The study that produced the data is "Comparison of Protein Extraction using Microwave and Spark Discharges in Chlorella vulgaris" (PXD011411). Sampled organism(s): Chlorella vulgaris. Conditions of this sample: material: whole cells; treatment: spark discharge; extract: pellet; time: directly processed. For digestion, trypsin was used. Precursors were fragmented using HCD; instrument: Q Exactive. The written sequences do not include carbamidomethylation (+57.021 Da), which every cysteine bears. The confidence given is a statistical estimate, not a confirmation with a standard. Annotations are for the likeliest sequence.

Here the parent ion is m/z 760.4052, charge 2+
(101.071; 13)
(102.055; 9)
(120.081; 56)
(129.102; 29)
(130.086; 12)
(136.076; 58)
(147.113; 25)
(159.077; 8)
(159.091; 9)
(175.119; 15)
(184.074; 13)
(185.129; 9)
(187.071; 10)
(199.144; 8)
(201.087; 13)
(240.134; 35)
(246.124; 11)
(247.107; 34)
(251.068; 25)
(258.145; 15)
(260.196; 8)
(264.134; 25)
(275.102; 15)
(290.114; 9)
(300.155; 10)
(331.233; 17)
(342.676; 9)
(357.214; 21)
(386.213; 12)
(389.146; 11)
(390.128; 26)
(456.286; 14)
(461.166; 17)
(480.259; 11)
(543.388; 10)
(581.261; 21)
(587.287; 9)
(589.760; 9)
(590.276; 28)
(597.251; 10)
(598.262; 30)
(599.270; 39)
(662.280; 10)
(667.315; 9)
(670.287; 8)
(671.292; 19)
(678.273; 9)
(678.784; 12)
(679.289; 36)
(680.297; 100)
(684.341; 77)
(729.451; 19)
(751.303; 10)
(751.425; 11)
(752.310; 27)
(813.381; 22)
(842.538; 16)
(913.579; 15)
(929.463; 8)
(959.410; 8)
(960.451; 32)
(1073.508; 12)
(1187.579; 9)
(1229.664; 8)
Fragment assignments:
147.11	y1
260.20	y2
331.23	y3
543.39	y5
729.45	y7
842.54	y8
913.58	y9
678.27	b6
129.10	y1-H2O
130.09	y1-NH3
275.10	b2-NH3
389.15	b3-H2O
390.13	b3-NH3
461.17	b4-NH3
959.41	b9-H2O
101.07	a1
264.13	a2
300.16	internal LAD
102.06	imm E
136.08	imm Y
Top candidate: QYDAEALADLVALK
Chance of being right: 99%
Theoretical neutral mass: 1518.7930 Da
Error: +1.9 ppm
Matched intensity: 28%
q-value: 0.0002
Species: Chlorella vulgaris
Measured neutral mass: 1518.796 Da
Order not shown by the fragments: Q1-E5, A8-D9, L10-V11